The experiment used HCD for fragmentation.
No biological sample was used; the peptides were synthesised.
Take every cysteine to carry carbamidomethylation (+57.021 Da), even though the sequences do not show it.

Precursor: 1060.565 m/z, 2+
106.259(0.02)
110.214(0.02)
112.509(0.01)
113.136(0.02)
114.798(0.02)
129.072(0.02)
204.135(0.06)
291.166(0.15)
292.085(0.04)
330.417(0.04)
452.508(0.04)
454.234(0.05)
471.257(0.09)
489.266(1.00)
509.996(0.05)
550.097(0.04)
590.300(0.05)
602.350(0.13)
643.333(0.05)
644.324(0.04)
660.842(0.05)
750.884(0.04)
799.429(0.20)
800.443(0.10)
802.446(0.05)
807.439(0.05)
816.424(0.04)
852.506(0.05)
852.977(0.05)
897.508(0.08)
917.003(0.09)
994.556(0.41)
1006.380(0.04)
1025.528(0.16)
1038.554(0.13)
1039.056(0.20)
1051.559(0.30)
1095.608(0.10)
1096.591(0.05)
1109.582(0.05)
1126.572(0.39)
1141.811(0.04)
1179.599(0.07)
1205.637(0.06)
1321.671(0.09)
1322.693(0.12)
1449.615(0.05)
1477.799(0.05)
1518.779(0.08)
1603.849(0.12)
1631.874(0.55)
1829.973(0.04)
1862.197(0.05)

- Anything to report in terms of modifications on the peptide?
  None to report.

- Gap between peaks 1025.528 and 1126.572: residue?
  The gap comes to 101.044. The residue that fits is threonine (T), residue mass 101.048.

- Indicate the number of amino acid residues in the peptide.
  Its length is 20 residues.

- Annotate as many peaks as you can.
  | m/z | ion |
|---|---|
| 204.135 | y2 |
| 291.166 | y3 |
| 489.266 | y5 |
| 602.350 | y6 |
| 800.443 | y8 |
| 897.508 | y9 |
| 994.556 | y10 |
| 1095.608 | y11 |
| 1477.799 | y14 |
| 917.003 | y17(2+) |
| 643.333 | b6 |
| 799.429 | b7 |
| 1025.528 | b9 |
| 1126.572 | b10 |
| 660.842 | b12(2+) |
| 1518.779 | b14 |
| 1631.874 | b15 |
| 816.424 | b15(2+) |
| 1829.973 | b17 |
| 471.257 | y5-18 |
| 750.884 | b14-18(2+) |
| 807.439 | b15-18(2+) |
| 1051.559 | parent-18(2+) |

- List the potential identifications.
  * TGEELLRPETPPPTLPTSGK, 99%

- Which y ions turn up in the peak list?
  y2, y3, y5, y6, y8, y9, y10, y11, y14 and y17.